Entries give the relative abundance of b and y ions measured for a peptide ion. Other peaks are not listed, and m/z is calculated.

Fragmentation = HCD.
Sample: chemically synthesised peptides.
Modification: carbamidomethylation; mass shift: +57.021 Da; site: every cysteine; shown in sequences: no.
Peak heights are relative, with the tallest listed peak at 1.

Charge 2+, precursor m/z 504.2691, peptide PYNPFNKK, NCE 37
#1 147.113,0.22 y1
#2 261.123,0.72 b2
#3 275.208,0.20 y2
#4 317.190,0.04 y5++
#5 375.166,0.42 b3
#6 389.251,0.36 y3
#7 536.319,0.14 y4
#8 633.372,1.00 y5
#9 747.415,0.42 y6
#10 910.478,0.32 y7

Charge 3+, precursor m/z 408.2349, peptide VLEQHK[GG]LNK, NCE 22
#1 147.113,0.03 y1
#2 213.160,0.11 b2
#3 261.156,0.02 y2
#4 374.240,0.02 y3
#5 377.222,0.03 y5++
#6 441.251,0.06 y6++
#7 505.773,0.67 y7++
#8 562.315,1.00 y8++
#9 616.378,0.03 y4
#10 753.437,0.04 y5

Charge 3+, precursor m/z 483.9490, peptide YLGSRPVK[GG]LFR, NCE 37
#1 175.119,0.15 y1
#2 277.155,0.03 b2
#3 322.187,0.02 y2
#4 435.271,0.03 y3
#5 437.269,0.05 y6++
#6 515.319,0.01 y7++
#7 558.835,0.06 y8++
#8 587.346,1.00 y9++
#9 643.888,0.41 y10++
#10 677.409,0.05 y4
#11 776.478,0.03 y5
#12 873.531,0.28 y6